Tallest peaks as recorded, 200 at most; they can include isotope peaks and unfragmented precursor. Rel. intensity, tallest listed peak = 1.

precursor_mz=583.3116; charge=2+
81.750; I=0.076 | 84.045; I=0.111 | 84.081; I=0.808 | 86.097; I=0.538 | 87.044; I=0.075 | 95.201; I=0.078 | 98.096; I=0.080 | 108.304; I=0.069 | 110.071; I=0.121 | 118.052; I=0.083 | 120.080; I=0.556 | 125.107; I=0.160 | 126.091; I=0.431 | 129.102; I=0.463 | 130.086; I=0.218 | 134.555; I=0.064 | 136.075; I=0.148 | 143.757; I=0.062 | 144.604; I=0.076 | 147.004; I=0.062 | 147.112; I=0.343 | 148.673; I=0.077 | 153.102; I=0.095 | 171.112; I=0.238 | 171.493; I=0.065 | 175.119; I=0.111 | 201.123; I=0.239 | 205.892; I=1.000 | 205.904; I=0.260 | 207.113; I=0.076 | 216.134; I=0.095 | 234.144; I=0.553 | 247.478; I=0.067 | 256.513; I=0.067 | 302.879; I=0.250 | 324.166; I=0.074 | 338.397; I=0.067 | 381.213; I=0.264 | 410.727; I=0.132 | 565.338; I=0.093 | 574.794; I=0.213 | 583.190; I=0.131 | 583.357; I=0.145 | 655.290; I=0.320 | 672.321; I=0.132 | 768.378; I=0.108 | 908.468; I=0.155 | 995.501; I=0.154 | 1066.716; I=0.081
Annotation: 84.045 (Imm-E-18) | 84.081 (Imm-K-17) | 86.097 (Imm-L/I) | 120.080 (Imm-F) | 129.102 (y1-18) | 130.086 (y1-17) | 147.112 (y1) | 171.112 (b1) | 216.134 (y2-18) | 234.144 (y2) | 381.213 (y3) | 565.338 (y5) | 574.794 (p-17^2) | 655.290 (b6-17) | 672.321 (b6) | 768.378 (b7-17) | 908.468 (y8) | 995.501 (y9)
Peptide call: (ac)-KSDVEAIFSK
Confidence in the match: 80%
Could also be: K(ac)SDVEAIFSK, 10%
The doubt is over which residue is modified.
Protein's organism: Mus musculus
Measured neutral mass: 1164.609 Da

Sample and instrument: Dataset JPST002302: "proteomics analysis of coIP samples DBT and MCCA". The origin of the sample is Mus musculus. Sample conditions: genotype: wild type; treatment: IgG control pull-down. Protease: trypsin. These are HCD spectra acquired on Q Exactive.